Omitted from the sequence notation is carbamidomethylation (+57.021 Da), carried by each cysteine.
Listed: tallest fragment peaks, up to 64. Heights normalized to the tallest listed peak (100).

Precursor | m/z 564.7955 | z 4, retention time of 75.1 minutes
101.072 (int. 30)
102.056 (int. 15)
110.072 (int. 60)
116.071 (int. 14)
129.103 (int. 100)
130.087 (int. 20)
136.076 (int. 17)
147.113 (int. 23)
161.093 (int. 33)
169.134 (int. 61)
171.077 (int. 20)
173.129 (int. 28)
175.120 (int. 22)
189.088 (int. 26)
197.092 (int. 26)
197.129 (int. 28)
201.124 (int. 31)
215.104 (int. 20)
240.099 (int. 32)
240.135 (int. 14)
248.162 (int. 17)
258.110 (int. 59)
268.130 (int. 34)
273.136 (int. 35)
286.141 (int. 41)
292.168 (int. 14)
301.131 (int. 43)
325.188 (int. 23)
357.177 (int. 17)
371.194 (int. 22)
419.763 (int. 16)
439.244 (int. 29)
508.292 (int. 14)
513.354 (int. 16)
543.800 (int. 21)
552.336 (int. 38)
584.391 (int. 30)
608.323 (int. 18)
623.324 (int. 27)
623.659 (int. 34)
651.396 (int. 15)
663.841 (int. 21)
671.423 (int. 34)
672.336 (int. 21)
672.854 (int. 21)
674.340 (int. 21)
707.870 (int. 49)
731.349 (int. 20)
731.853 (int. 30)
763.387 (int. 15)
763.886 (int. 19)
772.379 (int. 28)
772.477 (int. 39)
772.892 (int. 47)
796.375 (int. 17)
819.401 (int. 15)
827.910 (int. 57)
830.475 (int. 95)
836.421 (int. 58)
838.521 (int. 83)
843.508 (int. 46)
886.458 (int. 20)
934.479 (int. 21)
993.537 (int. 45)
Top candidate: TSSIPVQEAQEAPRKEEGATK
Confidence: 99%
Other possibilities: none
Modified residues: none | Molecular formula: C94H158N28O36 | Share of listed intensity explained: 38% | Bond coverage: 8 of 20 | Protein: Uncharacterized protein C6orf132 (C6orf132, Q5T0Z8) | Measured neutral mass: 2255.153 Da | Order not fixed by the main ion series: T1-S2, S3-I4, P5-V6, Q7-E8, A9-Q10, A12-A19
Assignments: 147.113 [y1+], 248.162 [y2+], 543.800 [y10++], 608.323 [y11++], 707.870 [y13++], 836.421 [y15++], 934.479 [y17++], 623.324 [y17+++], 189.088 [b2+], 129.103 [y1-H2O+], 130.087 [y1-NH3+], 116.071 [y2-NH3++], 663.841 [y12-NH3++], 763.387 [y14-H2O++], 827.910 [y15-NH3++], 171.077 [b2-H2O+], 258.110 [b3-H2O+], 371.194 [b4-H2O+], 161.093 [a2+], 325.188 [int PVQ], 357.177 [int VQE], 101.072 [imm Q], 102.056 [imm E], 623.659 [y17+++ 13C], 763.886 [y14-H2O++ 13C]

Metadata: In terms of species, the sample is from Homo sapiens. The sample: material: cell line; strain: OVCA433. Digestion enzyme: trypsin. Fragmentation by HCD.